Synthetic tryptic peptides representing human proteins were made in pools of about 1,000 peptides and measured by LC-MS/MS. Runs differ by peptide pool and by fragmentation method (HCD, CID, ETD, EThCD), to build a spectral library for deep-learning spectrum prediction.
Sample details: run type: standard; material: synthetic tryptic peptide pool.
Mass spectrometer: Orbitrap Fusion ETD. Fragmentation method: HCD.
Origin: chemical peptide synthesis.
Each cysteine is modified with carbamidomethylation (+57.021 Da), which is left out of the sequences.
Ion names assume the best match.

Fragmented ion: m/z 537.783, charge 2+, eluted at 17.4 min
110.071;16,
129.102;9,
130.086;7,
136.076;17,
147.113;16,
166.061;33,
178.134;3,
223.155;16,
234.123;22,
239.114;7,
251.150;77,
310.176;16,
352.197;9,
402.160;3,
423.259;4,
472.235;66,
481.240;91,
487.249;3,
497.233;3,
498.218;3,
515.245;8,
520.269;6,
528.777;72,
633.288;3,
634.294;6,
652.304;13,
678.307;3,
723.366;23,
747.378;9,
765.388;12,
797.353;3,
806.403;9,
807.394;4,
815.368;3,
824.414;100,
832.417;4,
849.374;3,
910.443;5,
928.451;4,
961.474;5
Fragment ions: y1 at 147.113 | y2 at 310.176 | y3 at 423.259 | y6 at 723.366 | y7 at 824.414 | y8 at 961.474 | y8^2 at 481.240 | b2 at 251.150 | b3 at 352.197 | b6 at 652.304 | b7 at 765.388 | b8 at 928.451 | y1-H2O at 129.102 | y1-NH3 at 130.086 | y7-H2O at 806.403 | y7-NH3 at 807.394 | y8-H2O^2 at 472.235 | b6-H2O at 634.294 | b7-H2O at 747.378 | b8-H2O at 910.443 | a2 at 223.155 | prec-H2O^2 at 528.777 | int HT at 239.114 | int TGEN at 402.160 | immonium H at 110.071 | immonium Y at 136.076
What it could be:
- LHTGENLYK, possible
- IHTGENLYK, possible
These differ only by I and L, which have the same mass.
Measured neutral mass: 1073.551 Da